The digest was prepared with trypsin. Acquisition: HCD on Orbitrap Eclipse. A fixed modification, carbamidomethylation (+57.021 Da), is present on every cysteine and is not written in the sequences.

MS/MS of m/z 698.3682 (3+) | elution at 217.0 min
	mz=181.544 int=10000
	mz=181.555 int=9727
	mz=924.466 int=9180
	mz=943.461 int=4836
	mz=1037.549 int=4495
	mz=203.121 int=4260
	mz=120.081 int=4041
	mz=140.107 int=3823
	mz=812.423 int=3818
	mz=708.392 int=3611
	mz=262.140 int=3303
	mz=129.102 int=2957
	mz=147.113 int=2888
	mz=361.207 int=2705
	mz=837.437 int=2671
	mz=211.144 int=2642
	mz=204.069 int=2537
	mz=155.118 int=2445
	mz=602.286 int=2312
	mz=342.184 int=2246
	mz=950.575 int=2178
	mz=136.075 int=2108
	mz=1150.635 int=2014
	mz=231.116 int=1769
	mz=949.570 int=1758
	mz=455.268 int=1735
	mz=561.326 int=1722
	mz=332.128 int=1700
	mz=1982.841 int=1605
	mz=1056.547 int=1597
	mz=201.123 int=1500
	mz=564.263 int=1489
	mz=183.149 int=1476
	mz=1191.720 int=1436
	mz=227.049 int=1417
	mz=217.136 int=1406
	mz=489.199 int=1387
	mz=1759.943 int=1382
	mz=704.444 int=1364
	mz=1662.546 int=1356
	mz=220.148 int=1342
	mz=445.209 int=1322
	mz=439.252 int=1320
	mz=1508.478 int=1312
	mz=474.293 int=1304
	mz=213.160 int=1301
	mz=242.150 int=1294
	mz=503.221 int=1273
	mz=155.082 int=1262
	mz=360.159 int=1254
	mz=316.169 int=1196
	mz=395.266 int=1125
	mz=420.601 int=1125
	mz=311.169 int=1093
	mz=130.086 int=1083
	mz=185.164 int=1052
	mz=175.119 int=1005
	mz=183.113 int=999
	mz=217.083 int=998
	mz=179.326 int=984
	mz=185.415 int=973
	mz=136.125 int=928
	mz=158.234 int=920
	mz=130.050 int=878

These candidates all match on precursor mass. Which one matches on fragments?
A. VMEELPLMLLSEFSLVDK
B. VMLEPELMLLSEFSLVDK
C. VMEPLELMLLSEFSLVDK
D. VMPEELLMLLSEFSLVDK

Result: A, VMEELPLMLLSEFSLVDK. The matched b and y ions number 17 for A, 14 for B, 15 for C and 14 for D.

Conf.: confident
Annotated peaks: 120.081 -> Imm-F; 129.102 -> y_1-H2O; 130.086 -> y_1-NH3; 147.113 -> y_1; 183.113 -> internal LS-H2O; 183.149 -> internal LP-CO; 185.164 -> internal LV-CO; 201.123 -> internal LS; 203.121 -> a_2; 211.144 -> internal LP; 213.160 -> internal LV; 217.083 -> internal SE; 231.116 -> b_2; 262.140 -> y_2; 342.184 -> internal PLM; 360.159 -> b_3; 361.207 -> y_3; 455.268 -> internal LPLM; 474.293 -> y_4; 489.199 -> b_4; 561.326 -> y_5; 602.286 -> b_5; 708.392 -> y_6; 812.423 -> b_7; 837.437 -> y_7; 924.466 -> y_8; 943.461 -> b_8; 1037.549 -> y_9; 1056.547 -> b_9; 1150.635 -> y_10